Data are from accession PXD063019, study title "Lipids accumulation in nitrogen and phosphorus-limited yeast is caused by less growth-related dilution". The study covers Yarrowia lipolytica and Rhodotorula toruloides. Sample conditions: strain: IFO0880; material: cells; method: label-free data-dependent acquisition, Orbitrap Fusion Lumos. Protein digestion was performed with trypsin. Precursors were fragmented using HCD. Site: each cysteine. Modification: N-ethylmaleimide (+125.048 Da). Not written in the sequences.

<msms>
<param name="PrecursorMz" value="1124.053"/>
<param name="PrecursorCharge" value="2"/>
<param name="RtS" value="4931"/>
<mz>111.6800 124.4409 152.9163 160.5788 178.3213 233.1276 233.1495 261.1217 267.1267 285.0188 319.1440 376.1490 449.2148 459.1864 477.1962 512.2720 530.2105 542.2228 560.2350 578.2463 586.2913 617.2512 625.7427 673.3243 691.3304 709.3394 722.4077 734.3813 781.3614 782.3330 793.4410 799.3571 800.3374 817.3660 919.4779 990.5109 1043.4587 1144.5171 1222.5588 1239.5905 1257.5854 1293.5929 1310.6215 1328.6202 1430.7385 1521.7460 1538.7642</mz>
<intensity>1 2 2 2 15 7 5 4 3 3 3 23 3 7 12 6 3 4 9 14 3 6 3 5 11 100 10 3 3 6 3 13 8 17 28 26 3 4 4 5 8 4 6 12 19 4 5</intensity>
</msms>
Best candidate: TVSTENNAPQ[Deamidated]TLAPIPYDTTI
Estimated confidence: 90%
Competing matches: -
PTMs: deamidation on Q10; Elemental formula: C98H155N23O37; Monoisotopic mass: 2246.0954 Da; Backbone bonds with an ion: 7 of 20; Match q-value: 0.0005; Order not shown by the fragments: T1-A8, P9-Q10, P14-I15, P16-T19, T20-I21
Fragment assignments:
mz,ion
233.1495,y2
709.3394,y6
919.4779,y8
990.5109,y9
1430.7385,y13
817.3660,b8
1043.4587,b10
1144.5171,b11
1257.5854,b12
1328.6202,b13
1538.7642,b15
691.3304,y6-18
799.3571,b8-18
800.3374,b8-17
1239.5905,b12-18
1310.6215,b13-18
1521.7460,b15-17
233.1276,int. PY-28
261.1217,int. PY
376.1490,int. PYD
477.1962,int. PYDT
512.2720,int. PQ[Deamidated]TLA
578.2463,int. PYDTT